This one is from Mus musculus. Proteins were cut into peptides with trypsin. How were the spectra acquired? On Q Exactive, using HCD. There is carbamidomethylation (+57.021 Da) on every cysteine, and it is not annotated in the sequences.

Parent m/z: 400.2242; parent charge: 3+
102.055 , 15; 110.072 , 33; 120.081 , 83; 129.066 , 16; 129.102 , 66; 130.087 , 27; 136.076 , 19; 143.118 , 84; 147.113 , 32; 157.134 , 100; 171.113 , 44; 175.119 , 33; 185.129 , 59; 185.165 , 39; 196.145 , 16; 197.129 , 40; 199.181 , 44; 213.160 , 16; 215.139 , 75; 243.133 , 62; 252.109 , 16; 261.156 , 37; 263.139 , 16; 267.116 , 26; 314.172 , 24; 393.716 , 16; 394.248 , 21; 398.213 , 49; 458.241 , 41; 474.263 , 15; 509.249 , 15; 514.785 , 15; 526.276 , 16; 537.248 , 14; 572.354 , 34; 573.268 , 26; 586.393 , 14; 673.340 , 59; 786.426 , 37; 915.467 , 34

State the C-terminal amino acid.
K, lysine.

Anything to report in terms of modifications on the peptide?
No, there is none to report.

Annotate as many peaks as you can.
147.11 y1 +K
261.16 y2 +N
398.21 y3 +H
526.28 y4 +Q
673.34 y5 +F
786.43 y6 +I
393.72 y6++
915.47 y7 +E
458.24 y7++
514.79 y8++ +L
171.11 b2 +VA
129.10 y1-H2O
130.09 y1-NH3
509.25 y4-NH3
143.12 a2
157.13 internal AL-CO
185.13 internal AL
215.14 internal LE-CO
243.13 internal LE
252.11 internal HN
314.17 internal ALE
102.06 immonium E
110.07 immonium H
120.08 immonium F

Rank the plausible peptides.
VALEIFQHNK
Reliability: near certain, 99%

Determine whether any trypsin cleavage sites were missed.
No missed cleavages.

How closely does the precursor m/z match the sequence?
The m/z calculates to 400.2241, so the error is +0.1 ppm.

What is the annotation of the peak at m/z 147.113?
m/z: 147.113 | Ion: y1 | Description: the last residue (K), charge 1+